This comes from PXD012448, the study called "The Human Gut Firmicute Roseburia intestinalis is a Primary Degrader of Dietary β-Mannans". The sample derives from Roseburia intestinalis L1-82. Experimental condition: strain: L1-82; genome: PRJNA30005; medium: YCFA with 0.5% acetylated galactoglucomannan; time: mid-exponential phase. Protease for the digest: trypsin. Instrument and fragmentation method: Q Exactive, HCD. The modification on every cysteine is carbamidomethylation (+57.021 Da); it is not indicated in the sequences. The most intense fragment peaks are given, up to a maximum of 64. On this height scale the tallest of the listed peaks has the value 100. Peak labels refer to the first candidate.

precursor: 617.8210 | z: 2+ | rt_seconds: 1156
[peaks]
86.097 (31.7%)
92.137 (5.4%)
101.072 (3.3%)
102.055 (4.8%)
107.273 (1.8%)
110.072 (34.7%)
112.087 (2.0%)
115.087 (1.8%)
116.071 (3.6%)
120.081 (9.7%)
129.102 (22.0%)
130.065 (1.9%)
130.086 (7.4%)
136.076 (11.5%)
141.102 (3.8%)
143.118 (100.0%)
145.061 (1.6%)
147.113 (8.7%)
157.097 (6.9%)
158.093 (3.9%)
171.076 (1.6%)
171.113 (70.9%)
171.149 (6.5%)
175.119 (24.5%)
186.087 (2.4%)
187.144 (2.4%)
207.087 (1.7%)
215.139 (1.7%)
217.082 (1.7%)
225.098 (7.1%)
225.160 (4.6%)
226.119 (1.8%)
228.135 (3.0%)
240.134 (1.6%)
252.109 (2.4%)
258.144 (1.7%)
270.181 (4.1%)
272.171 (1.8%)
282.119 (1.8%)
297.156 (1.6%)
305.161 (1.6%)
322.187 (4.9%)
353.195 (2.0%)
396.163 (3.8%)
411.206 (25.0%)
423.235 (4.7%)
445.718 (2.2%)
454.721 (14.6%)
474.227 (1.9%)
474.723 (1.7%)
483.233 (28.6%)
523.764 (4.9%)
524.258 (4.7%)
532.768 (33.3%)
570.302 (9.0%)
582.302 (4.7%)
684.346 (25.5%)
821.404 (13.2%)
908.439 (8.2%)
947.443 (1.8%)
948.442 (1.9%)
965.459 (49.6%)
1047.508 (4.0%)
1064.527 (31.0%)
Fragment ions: a2 at 143.118 | b2 at 171.113 | y8 at 965.459 | imm H at 110.072 | y9++ at 532.768 | y9 at 1064.527 | y8++ at 483.233 | y5 at 684.346 | y6++ at 411.206 | y1 at 175.119 | internal VG-CO at 129.102 | y7++ at 454.721 | y6 at 821.404 | imm F at 120.081 | y4 at 570.302 | y7 at 908.439 | internal SH at 225.098 | internal VG at 157.097 | y9-H2O++ at 523.764 | y2 at 322.187 | y10++ at 582.302 | y9-NH3++ at 524.258 | y3 at 423.235 | b3 at 270.181 | y9-NH3 at 1047.508 | y1-NH3 at 158.093 | internal GSHN at 396.163 | internal HN at 252.109 | y7-H2O++ at 445.718 | imm R-NH3 at 112.087 | y8-H2O isotope at 948.442 | y8-H2O++ at 474.227 | internal GSH at 282.119 | y8-H2O at 947.443 | internal SH-H2O at 207.087 | y8-NH3++ at 474.723 | y2-NH3 at 305.161 | internal GS at 145.061
Top candidate: AVVGSHNFTFR [99%]
Formula: C56H83N17O15
Precursor error: +1.6 ppm
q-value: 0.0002
Measured neutral mass: 1233.627 Da
Residues whose order the peaks leave open: none